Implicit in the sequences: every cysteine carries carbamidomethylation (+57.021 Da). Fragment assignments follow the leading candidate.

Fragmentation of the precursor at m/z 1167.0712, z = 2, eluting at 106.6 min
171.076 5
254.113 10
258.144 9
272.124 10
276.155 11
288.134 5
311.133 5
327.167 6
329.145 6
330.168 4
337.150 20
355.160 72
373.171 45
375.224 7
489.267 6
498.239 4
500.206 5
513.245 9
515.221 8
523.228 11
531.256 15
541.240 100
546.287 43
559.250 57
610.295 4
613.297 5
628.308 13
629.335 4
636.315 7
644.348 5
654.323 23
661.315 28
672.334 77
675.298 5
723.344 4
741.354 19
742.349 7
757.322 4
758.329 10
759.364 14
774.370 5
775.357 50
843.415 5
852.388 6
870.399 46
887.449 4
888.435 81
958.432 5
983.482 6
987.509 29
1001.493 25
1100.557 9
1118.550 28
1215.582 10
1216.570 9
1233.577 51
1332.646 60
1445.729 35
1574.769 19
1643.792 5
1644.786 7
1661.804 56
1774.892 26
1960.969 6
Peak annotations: y2 +EK = 276.155 | y3 +V = 375.224 | y4 +N = 489.267 | y5 +G = 546.287 | y6 +D = 661.315 | y7 +N = 775.357 | y8 +L = 888.435 | y9 +V = 987.509 | y10 +M = 1118.550 | y11 +D = 1233.577 | y12 +V = 1332.646 | y13 +I = 1445.729 | y14 +E = 1574.769 | y15 +S = 1661.804 | y16 +L = 1774.892 | y17 +W = 1960.969 | b2 +(+26)-SG = 171.076 | b3 +T = 272.124 | b4 +T = 373.171 | b5 +W = 559.250 | b6 +L = 672.334 | b7 +S = 759.364 | b9 +EI = 1001.493 | b10 +V = 1100.557 | b11 +D = 1215.582 | y2-H2O = 258.144 | y7-NH3 = 758.329 | y15-H2O = 1643.792 | y15-NH3 = 1644.786 | b3-H2O = 254.113 | b4-H2O = 355.160 | b5-H2O = 541.240 | b6-H2O = 654.323 | b7-H2O = 741.354 | b8-H2O = 870.399 | b9-H2O = 983.482 | a5 = 531.256 | int TW = 288.134 | int LSE = 330.168
Top candidate: (+26)-SGTTWLSEIVDMVLNDGNVEK, probability 85%
Monoisotopic mass: 2332.1257 Da
Precursor mass error: +0.9 ppm
Intensity explained: 87%
Bond coverage: 18 of 20
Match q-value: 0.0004
Protein match: Sulfotransferase 1B1 (Sult1b1, Q9QWG7)
Residues: 49-69
Taxon: Mus musculus
Observed mass: 2332.128 Da
Residues the ladder does not order: S1-G2, E20-K21

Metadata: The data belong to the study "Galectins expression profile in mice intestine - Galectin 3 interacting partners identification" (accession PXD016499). The sample was prepared from Mus musculus. The proteins underwent trypsin digestion. Peptide fragmentation: HCD.